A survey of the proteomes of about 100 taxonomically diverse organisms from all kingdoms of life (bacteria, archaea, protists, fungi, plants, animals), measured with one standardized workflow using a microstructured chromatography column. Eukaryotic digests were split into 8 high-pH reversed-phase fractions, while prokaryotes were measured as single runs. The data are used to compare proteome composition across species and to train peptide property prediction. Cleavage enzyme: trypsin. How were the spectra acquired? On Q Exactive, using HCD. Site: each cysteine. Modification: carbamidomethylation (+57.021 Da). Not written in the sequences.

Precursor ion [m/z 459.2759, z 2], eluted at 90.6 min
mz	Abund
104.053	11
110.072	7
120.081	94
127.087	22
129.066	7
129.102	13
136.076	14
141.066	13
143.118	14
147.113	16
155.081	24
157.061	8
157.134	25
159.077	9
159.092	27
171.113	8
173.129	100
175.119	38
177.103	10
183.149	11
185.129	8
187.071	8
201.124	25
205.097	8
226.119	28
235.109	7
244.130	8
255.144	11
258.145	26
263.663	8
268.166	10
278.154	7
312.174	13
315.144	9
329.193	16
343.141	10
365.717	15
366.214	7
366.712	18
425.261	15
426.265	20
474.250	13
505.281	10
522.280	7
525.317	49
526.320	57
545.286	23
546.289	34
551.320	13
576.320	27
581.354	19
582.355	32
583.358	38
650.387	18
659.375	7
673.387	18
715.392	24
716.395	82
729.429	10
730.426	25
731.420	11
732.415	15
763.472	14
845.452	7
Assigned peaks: y1 = 147.113 | y5 = 551.320 | y6 = 650.387 | y7 = 763.472 | b2 = 155.081 | b3 = 268.166 | y1-H2O = 129.102 | a2 = 127.087 | imm Y = 136.076
Best candidate: GPLVYAGIK (0.90)
PTMs: none
Precursor mass error: -1.0 ppm
Explained intensity: 11%
Backbone bonds with an ion: 4 of 8
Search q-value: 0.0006
From protein: Meiosis regulator for oocyte development (MIOS, F1NS24)
Location: 450-458
Protein's organism: Gallus gallus
Precursor neutral mass: 916.537 Da